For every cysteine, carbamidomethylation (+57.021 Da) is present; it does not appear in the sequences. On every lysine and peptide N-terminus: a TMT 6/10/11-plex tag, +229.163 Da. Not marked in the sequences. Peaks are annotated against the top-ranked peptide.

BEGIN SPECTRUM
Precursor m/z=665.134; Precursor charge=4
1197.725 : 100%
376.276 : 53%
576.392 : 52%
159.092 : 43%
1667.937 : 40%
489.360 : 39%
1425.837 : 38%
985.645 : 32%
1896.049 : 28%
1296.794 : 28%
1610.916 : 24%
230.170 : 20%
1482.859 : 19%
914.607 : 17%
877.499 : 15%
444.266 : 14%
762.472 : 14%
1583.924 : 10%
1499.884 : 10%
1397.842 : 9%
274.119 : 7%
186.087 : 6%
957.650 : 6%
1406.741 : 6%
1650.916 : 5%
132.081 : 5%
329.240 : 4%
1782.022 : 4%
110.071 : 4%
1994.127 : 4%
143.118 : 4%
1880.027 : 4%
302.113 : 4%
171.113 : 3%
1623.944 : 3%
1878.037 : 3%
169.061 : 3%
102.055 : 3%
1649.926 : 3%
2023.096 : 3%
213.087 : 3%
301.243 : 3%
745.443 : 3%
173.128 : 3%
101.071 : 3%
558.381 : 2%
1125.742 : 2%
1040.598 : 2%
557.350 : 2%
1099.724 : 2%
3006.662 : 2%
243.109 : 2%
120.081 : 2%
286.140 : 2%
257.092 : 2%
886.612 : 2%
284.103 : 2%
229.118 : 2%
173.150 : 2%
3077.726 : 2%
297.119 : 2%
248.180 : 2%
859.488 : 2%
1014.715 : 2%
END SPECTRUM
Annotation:
y1 +K	376.276
y2 +L	489.360
y3 +S	576.392
y4 +W	762.472
y5 +D	877.499
b1 +V	329.240
b2 +D	444.266
b3 +I	557.350
b4 +K	914.607
b5 +A	985.645
b7 +PD	1197.725
b8 +V	1296.794
b9 +E	1425.837
b10 +G	1482.859
b11 +Q	1610.916
b12 +G	1667.937
b14 +LD	1896.049
y3-18	558.381
y4-17	745.443
y5-18	859.488
b12-18	1649.926
b12-17	1650.916
b14-18	1878.037
a1	301.243
a4	886.612
a5	957.650
a9	1397.842
int GL-28	143.118
int GL	171.113
int GQ	186.087
int PD	213.087
int DI	229.118
int GQG	243.109
int WS	274.119
int VEG	286.140
int DW	302.113
immonium Q	101.071
immonium E	102.055
immonium W	159.092
whole tag	230.170
Match: VDIKAPDVEGQGLDWSLK 0.99
Calculated mass: 2656.5045 Da
Intensity explained: 89%
Cleavages seen: 16 of 17
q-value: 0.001
Protein match: Neuroblast differentiation-associated protein AHNAK (AHNAK, Q09666)
Residues: 1108-1125
Measured neutral mass: 2656.507 Da
Order not shown by the fragments: P6-D7

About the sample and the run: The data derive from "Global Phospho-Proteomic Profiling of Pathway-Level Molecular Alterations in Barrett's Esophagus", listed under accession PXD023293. Organism(s): Homo sapiens. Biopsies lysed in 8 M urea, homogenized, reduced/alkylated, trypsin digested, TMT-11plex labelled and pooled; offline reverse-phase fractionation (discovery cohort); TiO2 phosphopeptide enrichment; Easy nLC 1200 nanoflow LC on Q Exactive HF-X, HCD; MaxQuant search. The sample: material: esophageal biopsy; multiplexed: Barrett's esophagus, paired adjacent normal and non-Barrett's control biopsies. Peptides were produced with trypsin as the protease. Measurements were performed with Q Exactive HF-X as the instrument. Note that fragments of known charge are reported as if singly charged.